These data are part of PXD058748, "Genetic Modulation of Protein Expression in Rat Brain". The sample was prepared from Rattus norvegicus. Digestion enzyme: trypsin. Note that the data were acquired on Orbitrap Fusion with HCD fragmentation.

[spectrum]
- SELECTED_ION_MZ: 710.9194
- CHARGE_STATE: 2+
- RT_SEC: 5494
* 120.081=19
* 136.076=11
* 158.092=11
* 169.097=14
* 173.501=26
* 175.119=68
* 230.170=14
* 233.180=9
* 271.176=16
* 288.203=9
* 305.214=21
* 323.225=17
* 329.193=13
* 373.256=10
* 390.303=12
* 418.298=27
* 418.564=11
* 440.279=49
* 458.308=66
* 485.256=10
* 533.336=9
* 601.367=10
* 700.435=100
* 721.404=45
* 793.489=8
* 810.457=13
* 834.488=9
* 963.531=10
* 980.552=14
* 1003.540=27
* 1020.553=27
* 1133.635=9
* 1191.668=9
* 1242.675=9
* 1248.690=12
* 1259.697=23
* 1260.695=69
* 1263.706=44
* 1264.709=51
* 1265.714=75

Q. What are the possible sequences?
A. (+304.21)-LSTDLEGLLR (confidence 99%)

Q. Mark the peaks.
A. y(1)-17 158.092, y(1) 175.119, y(2)-17 271.176, y(2) 288.203, intact tag 305.214, a(1) 390.303, b(1) 418.298, y(4) 458.308, y(6) 700.435, b(4) 721.404, b(5) 834.488, b(6) 963.531, y(9) 1003.540, b(7) 1020.553, b(8) 1133.635

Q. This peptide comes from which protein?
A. Kinase non-catalytic C-lobe domain-containing protein 1 (Kndc1, D4A8Q2), residues 146 to 155 (not unique: other genes encoding it, 1).